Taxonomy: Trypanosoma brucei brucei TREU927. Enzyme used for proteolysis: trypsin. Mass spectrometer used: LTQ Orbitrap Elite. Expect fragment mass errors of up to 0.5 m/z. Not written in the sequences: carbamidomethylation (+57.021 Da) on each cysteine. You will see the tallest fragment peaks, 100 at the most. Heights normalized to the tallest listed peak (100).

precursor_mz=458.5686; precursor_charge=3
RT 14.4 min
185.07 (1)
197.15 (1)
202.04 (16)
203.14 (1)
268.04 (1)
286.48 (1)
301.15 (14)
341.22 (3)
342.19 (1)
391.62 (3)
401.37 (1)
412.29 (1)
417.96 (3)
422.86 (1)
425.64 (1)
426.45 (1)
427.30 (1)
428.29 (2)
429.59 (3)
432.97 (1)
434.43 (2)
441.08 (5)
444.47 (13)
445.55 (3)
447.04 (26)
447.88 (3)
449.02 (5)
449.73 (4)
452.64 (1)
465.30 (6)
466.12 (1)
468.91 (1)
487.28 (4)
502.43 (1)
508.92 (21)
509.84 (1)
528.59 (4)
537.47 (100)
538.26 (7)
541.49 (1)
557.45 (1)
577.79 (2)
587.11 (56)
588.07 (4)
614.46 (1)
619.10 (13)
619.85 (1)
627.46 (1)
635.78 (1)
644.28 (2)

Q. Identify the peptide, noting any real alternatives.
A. SNVGSQFLHTQR
Match probability: 0.99

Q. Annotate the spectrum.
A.
465.30: y7 2+
508.92: y8 2+
537.47: y9 2+
587.11: y10 2+
202.04: b2
301.15: b3
341.22: b4-NH3

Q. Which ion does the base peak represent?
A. m/z 537.47 = y9 2+; the last 9 residues (GSQFLHTQR), charge 2+.